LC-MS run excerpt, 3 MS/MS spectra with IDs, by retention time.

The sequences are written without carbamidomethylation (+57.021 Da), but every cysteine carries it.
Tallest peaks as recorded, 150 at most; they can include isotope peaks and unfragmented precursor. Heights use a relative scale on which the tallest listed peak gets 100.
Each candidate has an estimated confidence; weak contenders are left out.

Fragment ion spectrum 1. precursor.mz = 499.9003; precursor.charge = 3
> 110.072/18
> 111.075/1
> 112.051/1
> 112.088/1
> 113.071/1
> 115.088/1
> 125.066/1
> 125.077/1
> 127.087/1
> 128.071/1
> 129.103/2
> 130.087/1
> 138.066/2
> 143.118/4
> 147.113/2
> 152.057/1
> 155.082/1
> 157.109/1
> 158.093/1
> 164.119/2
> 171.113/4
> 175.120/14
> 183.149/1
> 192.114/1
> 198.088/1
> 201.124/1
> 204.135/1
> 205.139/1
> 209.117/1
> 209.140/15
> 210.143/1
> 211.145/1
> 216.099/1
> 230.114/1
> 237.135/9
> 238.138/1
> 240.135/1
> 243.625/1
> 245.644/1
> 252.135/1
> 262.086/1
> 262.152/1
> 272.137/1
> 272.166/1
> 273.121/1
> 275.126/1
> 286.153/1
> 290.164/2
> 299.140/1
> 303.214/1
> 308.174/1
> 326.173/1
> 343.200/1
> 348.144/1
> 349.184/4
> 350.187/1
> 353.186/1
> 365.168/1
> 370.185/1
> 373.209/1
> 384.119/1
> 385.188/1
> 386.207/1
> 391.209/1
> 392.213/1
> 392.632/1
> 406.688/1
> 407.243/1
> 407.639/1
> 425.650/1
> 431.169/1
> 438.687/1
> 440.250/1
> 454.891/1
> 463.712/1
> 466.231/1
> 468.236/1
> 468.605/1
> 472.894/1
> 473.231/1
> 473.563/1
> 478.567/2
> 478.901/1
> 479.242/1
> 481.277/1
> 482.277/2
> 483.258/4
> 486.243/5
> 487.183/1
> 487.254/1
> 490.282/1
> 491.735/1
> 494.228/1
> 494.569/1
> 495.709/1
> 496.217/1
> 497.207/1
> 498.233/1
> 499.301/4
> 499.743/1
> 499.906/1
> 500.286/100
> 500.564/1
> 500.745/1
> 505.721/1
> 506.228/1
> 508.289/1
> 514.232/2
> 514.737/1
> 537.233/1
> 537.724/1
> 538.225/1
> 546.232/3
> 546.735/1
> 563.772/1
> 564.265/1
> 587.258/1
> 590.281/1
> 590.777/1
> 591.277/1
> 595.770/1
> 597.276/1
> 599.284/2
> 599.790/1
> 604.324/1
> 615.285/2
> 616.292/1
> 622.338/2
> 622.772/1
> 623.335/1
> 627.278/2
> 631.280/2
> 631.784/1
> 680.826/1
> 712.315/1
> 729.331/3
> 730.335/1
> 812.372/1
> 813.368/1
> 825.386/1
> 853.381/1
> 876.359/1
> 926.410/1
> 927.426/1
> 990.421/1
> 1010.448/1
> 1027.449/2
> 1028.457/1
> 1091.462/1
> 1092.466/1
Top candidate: HVAVTNM(+15.99)NEHSSR, very high, 99%
PTMs: oxidation on M7
Calculated mass: 1496.6790 Da
Error: +0.0 ppm
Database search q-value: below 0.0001
Measured neutral mass: 1496.679 Da
Fragment assignments: {"110.072": "immonium H", "111.075": "immonium H isotope", "112.088": "immonium R-NH3", "143.118": "internal VA-CO", "157.109": "y1-H2O+", "158.093": "y1-NH3+", "171.113": "internal VA", "175.120": "y1+", "198.088": "internal TN-H2O", "201.124": "internal VT", "209.140": "a2+", "210.143": "a2+ isotope", "216.099": "internal TN", "237.135": "b2+", "238.138": "b2+ isotope", "243.625": "y4++", "245.644": "b5-H2O++", "262.086": "internal NM(+15.99)", "262.152": "y2+", "290.164": "b3-H2O+", "299.140": "y5-H2O++", "308.174": "b3+", "349.184": "y3+", "350.187": "y3+ isotope", "365.168": "y6++", "385.188": "b7++", "386.207": "internal AVTN", "406.688": "y7-CH4SO++", "407.243": "b4+", "438.687": "y7++", "463.712": "y8-CH4SO++", "468.236": "y4-H2O+", "478.567": "prec-CH4SO+++", "478.901": "prec-CH4SO+++ isotope", "486.243": "y4+", "490.282": "b5-H2O+", "494.228": "prec-NH3+++", "495.709": "y8++", "499.906": "prec+++", "508.289": "b5+", "514.232": "y9-CH4SO++", "514.737": "y9-CH4SO++ isotope", "537.233": "y9-H2O++", "537.724": "y9-NH3++", "538.225": "y9-NH3++ isotope", "546.232": "y9++", "546.735": "y9++ isotope", "563.772": "y10-CH4SO++", "587.258": "y10-NH3++", "595.770": "y10++", "597.276": "y5-H2O+", "599.284": "y11-CH4SO++", "599.790": "y11-CH4SO++ isotope", "604.324": "b6-H2O+", "615.285": "y5+", "616.292": "y5+ isotope", "622.338": "b6+", "622.772": "y11-NH3++", "631.280": "y11++", "631.784": "y11++ isotope", "680.826": "y12++", "712.315": "y6-NH3+", "729.331": "y6+", "730.335": "y6+ isotope", "812.372": "y7-CH4SO+", "876.359": "y7+", "926.410": "y8-CH4SO+", "990.421": "y8+", "1091.462": "y9+", "1092.466": "y9+ isotope"}

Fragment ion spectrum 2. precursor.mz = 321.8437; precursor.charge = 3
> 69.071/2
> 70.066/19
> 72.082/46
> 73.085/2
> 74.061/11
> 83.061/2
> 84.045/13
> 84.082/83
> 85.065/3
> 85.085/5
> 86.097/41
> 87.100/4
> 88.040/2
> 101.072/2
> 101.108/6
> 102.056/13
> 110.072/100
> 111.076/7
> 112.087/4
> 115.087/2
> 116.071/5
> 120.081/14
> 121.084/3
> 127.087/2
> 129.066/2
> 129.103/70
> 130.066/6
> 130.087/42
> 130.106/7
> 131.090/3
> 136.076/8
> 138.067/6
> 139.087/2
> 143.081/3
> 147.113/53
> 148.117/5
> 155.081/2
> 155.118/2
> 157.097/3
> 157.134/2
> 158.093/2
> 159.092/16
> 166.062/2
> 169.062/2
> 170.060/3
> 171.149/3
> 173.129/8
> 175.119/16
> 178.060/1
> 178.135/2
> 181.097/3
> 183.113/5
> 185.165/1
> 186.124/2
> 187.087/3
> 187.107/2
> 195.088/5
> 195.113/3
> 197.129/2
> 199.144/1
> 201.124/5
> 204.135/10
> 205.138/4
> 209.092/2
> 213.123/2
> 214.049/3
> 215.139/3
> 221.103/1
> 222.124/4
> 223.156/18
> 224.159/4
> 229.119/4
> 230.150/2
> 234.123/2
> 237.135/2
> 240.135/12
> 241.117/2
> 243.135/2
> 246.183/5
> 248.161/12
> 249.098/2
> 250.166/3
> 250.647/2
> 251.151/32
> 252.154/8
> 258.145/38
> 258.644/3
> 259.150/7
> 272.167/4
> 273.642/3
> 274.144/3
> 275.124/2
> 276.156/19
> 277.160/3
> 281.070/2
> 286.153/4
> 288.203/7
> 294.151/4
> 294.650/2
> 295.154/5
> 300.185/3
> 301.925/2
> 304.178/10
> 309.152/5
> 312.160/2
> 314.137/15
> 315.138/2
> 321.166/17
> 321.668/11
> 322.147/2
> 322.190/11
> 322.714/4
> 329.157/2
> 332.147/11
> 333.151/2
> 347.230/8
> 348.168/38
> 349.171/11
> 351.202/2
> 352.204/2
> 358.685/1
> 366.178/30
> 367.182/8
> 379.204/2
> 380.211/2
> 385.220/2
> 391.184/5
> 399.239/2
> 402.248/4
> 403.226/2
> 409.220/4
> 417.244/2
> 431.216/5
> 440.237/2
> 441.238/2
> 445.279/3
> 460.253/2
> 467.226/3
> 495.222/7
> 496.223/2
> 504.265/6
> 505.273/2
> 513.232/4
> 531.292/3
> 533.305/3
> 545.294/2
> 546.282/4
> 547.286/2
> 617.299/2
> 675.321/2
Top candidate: GHHVWVTK, very high, 99%
PTMs: none
Calculated mass: 962.5086 Da
Error: +0.7 ppm
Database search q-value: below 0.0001
Protein match: Large ribosomal subunit protein mL46 (MRPL46, Q9H2W6)
Measured neutral mass: 962.509 Da
Fragment assignments: {"72.082": "immonium V", "73.085": "immonium V isotope", "74.061": "y1++", "84.082": "immonium K-NH3", "85.085": "immonium K-NH3 isotope", "101.108": "immonium K", "110.072": "immonium H", "111.076": "immonium H isotope", "116.071": "y2-NH3++", "129.103": "y1-H2O+", "130.087": "y1-NH3+", "130.106": "y1-H2O+ isotope", "131.090": "y1-NH3+ isotope", "147.113": "y1+", "148.117": "y1+ isotope", "159.092": "immonium W", "195.088": "b2+", "230.150": "y2-H2O+", "248.161": "y2+", "309.152": "b5++", "314.137": "b3-H2O+", "315.138": "b3-H2O+ isotope", "332.147": "b3+", "333.151": "b3+ isotope", "347.230": "y3+", "358.685": "b6++", "385.220": "y6++", "431.216": "b4+", "533.305": "y4+", "617.299": "b5+"}

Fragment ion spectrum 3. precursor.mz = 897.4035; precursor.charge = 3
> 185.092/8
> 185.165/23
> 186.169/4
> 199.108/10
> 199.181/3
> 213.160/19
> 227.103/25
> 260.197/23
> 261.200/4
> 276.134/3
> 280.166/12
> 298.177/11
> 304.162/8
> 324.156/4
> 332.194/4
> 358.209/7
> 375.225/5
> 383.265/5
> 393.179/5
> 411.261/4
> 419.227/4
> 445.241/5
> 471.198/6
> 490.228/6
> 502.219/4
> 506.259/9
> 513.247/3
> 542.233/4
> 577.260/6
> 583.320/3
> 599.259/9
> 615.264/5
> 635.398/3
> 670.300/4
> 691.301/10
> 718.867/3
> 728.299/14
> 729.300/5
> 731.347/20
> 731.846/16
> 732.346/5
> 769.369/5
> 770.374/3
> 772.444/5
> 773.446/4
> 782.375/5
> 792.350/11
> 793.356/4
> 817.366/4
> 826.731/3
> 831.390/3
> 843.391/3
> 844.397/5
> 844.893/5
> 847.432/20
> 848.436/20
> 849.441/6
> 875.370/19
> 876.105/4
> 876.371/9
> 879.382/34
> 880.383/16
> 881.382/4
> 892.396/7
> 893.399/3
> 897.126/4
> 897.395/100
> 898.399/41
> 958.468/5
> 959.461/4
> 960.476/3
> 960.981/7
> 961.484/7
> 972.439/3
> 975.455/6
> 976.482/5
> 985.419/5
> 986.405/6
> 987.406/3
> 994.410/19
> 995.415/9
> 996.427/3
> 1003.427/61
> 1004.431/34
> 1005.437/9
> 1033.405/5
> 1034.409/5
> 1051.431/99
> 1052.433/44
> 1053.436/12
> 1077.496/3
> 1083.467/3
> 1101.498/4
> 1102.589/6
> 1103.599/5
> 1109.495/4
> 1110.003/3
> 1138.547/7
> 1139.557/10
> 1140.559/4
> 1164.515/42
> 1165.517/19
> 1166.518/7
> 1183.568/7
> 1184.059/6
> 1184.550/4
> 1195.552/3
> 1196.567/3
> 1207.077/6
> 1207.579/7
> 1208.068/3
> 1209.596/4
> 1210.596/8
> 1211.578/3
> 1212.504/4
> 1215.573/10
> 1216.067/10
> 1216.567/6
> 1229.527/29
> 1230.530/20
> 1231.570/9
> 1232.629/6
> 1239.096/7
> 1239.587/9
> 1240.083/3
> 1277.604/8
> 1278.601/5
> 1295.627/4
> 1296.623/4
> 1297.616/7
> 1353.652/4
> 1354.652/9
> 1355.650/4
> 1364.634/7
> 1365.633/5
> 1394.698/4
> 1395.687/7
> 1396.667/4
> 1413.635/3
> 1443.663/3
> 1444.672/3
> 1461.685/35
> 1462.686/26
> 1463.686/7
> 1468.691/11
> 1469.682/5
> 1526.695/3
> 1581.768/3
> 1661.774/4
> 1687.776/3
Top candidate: GEFHQEFQPEPSLLGDSTNSGEER, very high, 99%
PTMs: none
Calculated mass: 2689.1892 Da
Error: -0.2 ppm
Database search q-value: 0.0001
Protein match: Leucine-rich repeat and calponin homology domain-containing protein 1 (LRCH1, Q9Y2L9)
Measured neutral mass: 2689.189 Da
Fragment assignments: {"185.092": "internal PS", "199.108": "internal PE-CO", "227.103": "internal PE", "276.134": "internal FQ", "280.166": "internal PSL-H2O", "298.177": "internal PSL", "304.162": "y2+", "324.156": "internal PEP", "411.261": "internal PSLL", "471.198": "b4+", "490.228": "y4+", "502.219": "b8++", "542.233": "b9-NH3++", "577.260": "y5+", "599.259": "b5+", "615.264": "b10++", "691.301": "y6+", "728.299": "b6+", "729.300": "b6+ isotope", "731.347": "y14++", "731.846": "y14++ isotope", "732.346": "y14++ 2nd isotope", "792.350": "y7+", "793.356": "y7+ isotope", "844.397": "y16++", "844.893": "y16++ isotope", "875.370": "b7+", "876.371": "b7+ isotope", "879.382": "y8+", "880.383": "y8+ isotope", "881.382": "y8+ 2nd isotope", "985.419": "b8-H2O+", "986.405": "b8-NH3+", "987.406": "b8-NH3+ isotope", "994.410": "y9+", "995.415": "y9+ isotope", "996.427": "y9+ 2nd isotope", "1003.427": "b8+", "1004.431": "b8+ isotope", "1005.437": "b8+ 2nd isotope", "1034.409": "y10-NH3+", "1051.431": "y10+", "1052.433": "y10+ isotope", "1053.436": "y10+ 2nd isotope", "1101.498": "y20-H2O++", "1164.515": "y11+", "1165.517": "y11+ isotope", "1166.518": "y11+ 2nd isotope", "1212.504": "b10-NH3+", "1229.527": "b10+", "1230.530": "b10+ isotope", "1277.604": "y12+", "1278.601": "y12+ isotope", "1364.634": "y13+", "1365.633": "y13+ isotope", "1443.663": "y14-H2O+", "1444.672": "y14-H2O+ isotope", "1461.685": "y14+", "1462.686": "y14+ isotope", "1463.686": "y14+ 2nd isotope", "1526.695": "b13+", "1687.776": "y16+"}
Likely interfering peptide: LVSGM(+15.99)QHPGSAGGVYETTQHFIDIK, charge 3, m/z 896.78; its peaks: b2+ 213.160, y2+ 260.197, y3+ 375.225, b7+ 769.369, y9+ 1102.589, b13+ 1195.552, y11+ 1394.698

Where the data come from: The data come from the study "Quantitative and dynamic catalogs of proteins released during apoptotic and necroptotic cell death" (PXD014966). In terms of species, the sample is from Homo sapiens. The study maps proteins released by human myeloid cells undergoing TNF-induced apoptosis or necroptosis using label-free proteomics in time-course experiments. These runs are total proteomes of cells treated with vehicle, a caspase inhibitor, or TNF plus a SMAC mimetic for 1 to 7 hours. The sample: time: 7 h; method: label-free. Cleaved with trypsin. The fragmentation method was HCD.